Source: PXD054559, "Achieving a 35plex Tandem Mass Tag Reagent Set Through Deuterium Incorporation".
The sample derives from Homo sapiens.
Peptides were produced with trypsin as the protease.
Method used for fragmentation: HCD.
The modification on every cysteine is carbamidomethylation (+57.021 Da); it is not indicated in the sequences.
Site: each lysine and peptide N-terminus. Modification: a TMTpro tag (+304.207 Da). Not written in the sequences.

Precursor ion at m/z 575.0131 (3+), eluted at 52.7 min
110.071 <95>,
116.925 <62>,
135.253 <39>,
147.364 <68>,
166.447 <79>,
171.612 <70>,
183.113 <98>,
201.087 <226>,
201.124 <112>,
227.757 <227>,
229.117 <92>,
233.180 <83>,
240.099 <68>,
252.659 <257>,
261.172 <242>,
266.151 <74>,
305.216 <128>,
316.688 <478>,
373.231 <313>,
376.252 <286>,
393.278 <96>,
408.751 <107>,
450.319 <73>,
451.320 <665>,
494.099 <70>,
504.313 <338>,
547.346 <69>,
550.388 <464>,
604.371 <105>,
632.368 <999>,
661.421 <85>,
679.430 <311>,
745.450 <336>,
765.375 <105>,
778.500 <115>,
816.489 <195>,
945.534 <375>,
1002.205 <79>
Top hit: AQQLAEVEVK
P(correct): 99%
PTMs: only the fixed ones | Calculated mass: 1722.0173 Da | Cleavages seen: 9 of 9 | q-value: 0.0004 | Source protein: Major vault protein (MVP, Q14764) | Species: Homo sapiens | Residues the ladder does not order: none
Ions assigned: int. AE (201.09), int. EV-CO (201.12), int. EV (229.12), cleaved tag (305.22), b1 (376.25), y1 (451.32), b2 (504.31), y2 (550.39), a3 (604.37), b3 (632.37), y3-H2O (661.42), y3 (679.43), b4 (745.45), y4 (778.50), b5 (816.49), b6 (945.53)